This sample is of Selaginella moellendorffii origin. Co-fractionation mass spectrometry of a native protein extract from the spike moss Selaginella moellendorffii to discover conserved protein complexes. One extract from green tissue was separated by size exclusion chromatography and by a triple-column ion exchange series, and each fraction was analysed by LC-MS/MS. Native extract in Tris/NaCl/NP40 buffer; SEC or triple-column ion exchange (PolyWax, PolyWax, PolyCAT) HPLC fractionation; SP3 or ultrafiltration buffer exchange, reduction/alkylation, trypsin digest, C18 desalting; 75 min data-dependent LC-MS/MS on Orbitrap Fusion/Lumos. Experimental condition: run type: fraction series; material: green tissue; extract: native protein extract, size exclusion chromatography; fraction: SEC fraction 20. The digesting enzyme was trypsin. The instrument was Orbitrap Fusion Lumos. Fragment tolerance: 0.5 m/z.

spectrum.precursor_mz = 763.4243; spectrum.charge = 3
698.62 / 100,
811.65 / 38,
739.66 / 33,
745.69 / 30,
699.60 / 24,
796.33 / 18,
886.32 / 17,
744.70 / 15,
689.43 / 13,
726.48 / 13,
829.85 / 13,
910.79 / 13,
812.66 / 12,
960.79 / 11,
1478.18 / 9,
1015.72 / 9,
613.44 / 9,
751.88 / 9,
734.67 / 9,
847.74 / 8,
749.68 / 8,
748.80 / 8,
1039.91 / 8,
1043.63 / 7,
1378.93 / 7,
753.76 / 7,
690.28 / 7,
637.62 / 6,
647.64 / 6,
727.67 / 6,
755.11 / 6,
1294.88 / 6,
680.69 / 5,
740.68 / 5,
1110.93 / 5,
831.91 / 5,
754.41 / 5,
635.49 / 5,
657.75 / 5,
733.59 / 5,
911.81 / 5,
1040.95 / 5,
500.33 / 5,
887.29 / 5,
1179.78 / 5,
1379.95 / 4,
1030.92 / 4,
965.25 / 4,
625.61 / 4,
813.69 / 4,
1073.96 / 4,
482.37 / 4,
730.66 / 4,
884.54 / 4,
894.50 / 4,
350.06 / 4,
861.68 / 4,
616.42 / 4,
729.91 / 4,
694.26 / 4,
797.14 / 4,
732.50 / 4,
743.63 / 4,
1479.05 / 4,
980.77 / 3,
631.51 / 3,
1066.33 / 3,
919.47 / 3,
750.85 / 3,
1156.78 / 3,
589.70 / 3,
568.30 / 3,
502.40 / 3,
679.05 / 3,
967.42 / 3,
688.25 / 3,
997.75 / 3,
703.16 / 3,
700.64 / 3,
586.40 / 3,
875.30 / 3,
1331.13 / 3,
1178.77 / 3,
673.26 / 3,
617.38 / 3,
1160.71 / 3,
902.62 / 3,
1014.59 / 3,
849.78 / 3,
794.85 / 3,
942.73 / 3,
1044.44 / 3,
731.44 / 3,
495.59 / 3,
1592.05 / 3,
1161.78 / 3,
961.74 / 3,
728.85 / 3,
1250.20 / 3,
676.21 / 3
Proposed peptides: {"EMASVLLSALYAEVIPVGQIGK": "firm"}
Modifications: none
Theoretical neutral mass: 2287.2498 Da
Share of listed intensity explained: 49%
Neutral mass: 2287.251 Da
Peak annotations: 613.44 b6-H2O, 631.51 b6, 637.62 y12^2+, 694.26 y13^2+, 698.62 y7, 699.60 y7 isotope, 739.66 b14^2+, 744.70 b7, 796.33 b15^2+, 811.65 y8, 812.66 y8 isotope, 829.85 y16^2+, 886.32 y17^2+, 902.62 b9, 910.79 y9, 911.81 y9 isotope, 997.75 b10-H2O, 1015.72 b10, 1039.91 y10, 1040.95 y10 isotope, 1110.93 y11, 1178.77 b11, 1378.93 b13, 1379.95 b13 isotope